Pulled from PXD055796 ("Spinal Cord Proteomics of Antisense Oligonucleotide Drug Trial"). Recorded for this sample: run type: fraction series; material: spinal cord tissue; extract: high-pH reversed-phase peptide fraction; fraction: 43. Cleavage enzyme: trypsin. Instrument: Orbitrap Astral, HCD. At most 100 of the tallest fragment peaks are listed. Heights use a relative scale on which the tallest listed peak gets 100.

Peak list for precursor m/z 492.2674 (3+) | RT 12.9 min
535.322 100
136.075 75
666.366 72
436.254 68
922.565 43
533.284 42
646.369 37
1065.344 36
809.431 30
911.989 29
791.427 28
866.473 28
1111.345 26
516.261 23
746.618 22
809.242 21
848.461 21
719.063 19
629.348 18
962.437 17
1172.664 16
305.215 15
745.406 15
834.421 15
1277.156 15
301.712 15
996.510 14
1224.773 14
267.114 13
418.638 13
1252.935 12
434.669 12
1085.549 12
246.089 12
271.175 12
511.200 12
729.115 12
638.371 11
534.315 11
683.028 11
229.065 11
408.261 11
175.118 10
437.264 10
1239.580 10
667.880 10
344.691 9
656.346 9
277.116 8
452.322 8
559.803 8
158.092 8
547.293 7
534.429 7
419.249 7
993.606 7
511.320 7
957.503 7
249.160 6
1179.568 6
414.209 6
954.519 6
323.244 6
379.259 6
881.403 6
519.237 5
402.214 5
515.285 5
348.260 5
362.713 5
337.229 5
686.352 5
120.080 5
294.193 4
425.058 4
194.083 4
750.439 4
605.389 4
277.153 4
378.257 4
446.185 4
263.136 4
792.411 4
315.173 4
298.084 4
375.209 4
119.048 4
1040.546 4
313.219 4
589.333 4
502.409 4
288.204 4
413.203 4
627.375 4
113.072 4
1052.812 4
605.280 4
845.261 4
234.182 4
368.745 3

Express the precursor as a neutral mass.
1473.780 Da = 3 × (m/z − 1.00728).

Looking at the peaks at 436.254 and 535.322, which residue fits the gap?
With a residue mass of 99.068, valine (V) matches the gap of 99.068.

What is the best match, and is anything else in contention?
[TMTpro]-MVMYLNMLR
Confidence: confident
Alternative assignments: none in contention

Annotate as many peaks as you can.
* 136.075 = immonium Y
* 158.092 = y1-NH3
* 175.118 = y1
* 271.175 = y2-NH3
* 288.204 = y2
* 305.215 = cleaved tag
* 315.173 = y5-NH3²⁺
* 402.214 = y3-NH3
* 408.261 = a1
* 419.249 = y3
* 436.254 = b1
* 516.261 = y4-NH3
* 533.284 = y4
* 535.322 = b2
* 629.348 = y5-NH3
* 638.371 = a3
* 646.369 = y5
* 666.366 = b3
* 792.411 = y6-NH3
* 809.431 = y6

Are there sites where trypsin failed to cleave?
No missed sites.

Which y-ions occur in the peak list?
y1, y2, y3, y4, y5 and y6.

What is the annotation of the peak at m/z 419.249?
That's y3 at m/z 419.249, in other words the last 3 residues (MLR), charge 1+.

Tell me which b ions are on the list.
b1, b2 and b3.